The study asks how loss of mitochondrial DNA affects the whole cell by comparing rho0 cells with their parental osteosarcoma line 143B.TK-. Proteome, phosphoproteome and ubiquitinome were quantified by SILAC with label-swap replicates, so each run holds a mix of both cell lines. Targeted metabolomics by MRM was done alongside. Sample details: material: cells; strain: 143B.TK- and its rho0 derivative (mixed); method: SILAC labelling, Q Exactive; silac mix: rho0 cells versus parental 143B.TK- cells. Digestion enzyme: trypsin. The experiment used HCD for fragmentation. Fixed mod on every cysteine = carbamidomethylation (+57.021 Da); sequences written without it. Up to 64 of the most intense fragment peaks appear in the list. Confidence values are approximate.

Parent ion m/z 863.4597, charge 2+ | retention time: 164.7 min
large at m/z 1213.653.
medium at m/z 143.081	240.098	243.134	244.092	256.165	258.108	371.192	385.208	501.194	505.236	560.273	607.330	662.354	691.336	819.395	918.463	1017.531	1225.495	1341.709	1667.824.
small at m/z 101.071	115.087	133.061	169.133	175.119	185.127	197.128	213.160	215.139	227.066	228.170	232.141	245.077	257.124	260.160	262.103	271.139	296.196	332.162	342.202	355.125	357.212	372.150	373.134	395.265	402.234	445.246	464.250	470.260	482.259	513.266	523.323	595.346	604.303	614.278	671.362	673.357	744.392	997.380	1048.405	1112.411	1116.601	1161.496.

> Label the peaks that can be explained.
175.119 y1 +R
232.141 y2 +G
505.236 y5 +GTD
604.303 y6 +V
691.336 y7 +S
819.395 y8 +Q
918.463 y9 +V
1017.531 y10 +V
1116.601 y11 +V
1213.653 y12 +P
607.330 y12 2+
1341.709 y13 +Q
671.362 y13 2+
143.081 b1 +[Carbamyl]-V
256.165 b2 +L
385.208 b3 +E
513.266 b4 +Q
662.354 y13-H2O 2+
115.087 a1
228.170 a2
357.212 a3
169.133 internal PV-CO
197.128 internal PV
215.139 internal LE-CO
240.098 internal EQ-H2O
243.134 internal LE
258.108 internal EQ
296.196 internal PVV
371.192 internal LEQ
395.265 internal PVVV
523.323 internal PVVVQ
101.071 imm(Q)

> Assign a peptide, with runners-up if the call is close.
[Carbamyl]-VLEQPVVVQSVGTDGR - 0.99

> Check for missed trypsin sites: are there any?
Missed cleavages: none.